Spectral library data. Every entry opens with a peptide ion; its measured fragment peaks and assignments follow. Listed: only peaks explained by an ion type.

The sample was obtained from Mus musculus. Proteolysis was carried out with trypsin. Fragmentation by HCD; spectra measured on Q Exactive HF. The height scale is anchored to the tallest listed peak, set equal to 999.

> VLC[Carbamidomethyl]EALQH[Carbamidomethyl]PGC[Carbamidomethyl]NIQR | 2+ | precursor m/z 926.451
133.043 | 123 = immonium C(cam)
175.119 | 119 = y(1)
185.165 | 77 = a(2)
213.160 | 55 = b(2)
262.085 | 19 = internal-C[Carbamidomethyl]E-CO
274.121 | 63 = internal-LC[Carbamidomethyl]
290.080 | 102 = internal-C[Carbamidomethyl]E
292.139 | 21 = internal-H[Carbamidomethyl]P
303.177 | 28 = y(2)
361.118 | 185 = internal-C[Carbamidomethyl]EA
373.191 | 82 = b(3)
403.164 | 24 = internal-LC[Carbamidomethyl]E
474.202 | 81 = internal-LC[Carbamidomethyl]EA
545.271 | 23 = a(5)
573.265 | 82 = b(5)
640.317 | 20 = y(10)^2
675.837 | 34 = y(11)^2
686.343 | 22 = b(6)
747.351 | 73 = y(6)
820.370 | 65 = y(13)^2
827.374 | 66 = y(7)-NH3
844.409 | 999 = y(7)
876.900 | 25 = y(14)^2
1008.483 | 61 = b(8)
1021.482 | 24 = y(8)-NH3
1038.493 | 303 = y(8)
1149.505 | 81 = y(9)-NH3
1166.547 | 150 = y(9)
1279.630 | 110 = y(10)
1350.649 | 56 = y(11)
1351.651 | 63 = y(11)+i
1479.688 | 25 = y(12)
How sure: probable